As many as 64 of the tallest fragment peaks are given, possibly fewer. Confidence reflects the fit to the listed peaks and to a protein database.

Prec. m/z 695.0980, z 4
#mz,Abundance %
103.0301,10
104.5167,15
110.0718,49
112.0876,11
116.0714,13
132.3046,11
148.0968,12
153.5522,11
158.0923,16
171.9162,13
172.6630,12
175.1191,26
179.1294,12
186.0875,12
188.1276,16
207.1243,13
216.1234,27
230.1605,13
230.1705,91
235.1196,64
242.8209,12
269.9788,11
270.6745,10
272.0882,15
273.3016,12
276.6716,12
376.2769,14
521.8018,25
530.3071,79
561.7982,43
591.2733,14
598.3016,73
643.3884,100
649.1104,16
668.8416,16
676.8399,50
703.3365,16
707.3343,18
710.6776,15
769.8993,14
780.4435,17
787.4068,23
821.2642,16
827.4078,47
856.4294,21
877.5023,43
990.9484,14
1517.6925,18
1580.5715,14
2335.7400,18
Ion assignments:
- 175.1191: y1
- 530.3071: y5
- 643.3884: y6
- 780.4435: y7
- 877.5023: y8
- 561.7982: b5^2
- 676.8399: b7^2
- 769.8993: b9^2
- 827.4078: b10^2
- 158.0923: y1-NH3
- 990.9484: b13-NH3^2
- 186.0875: int. AN
- 207.1243: int. PH-CO
- 235.1196: int. PH
- 110.0718: imm(H)
- 112.0876: imm(R-NH3)
- 230.1705: whole tag
Best candidate: [+229.1629]-QM[+31.9898]EK[+229.1629]DETVSDC[+57.0215]SPHIANIGR
Assignment confidence: 0.40
Close rivals: something else, 0.60
Measured neutral mass: 2776.363 Da

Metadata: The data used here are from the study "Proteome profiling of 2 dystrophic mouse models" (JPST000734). organism=Mus musculus. Recorded for this sample: strain: C57BL/6 background; material: tibialis anterior muscle; health: mixed: healthy and Duchenne muscular dystrophy models; time: 80 weeks of age; multiplexed genotypes: wild type, mdx, mdx52 (3 mice each); fraction: IEF fraction 69. Proteolysis: trypsin. Note that the data were acquired on Q Exactive with HCD fragmentation.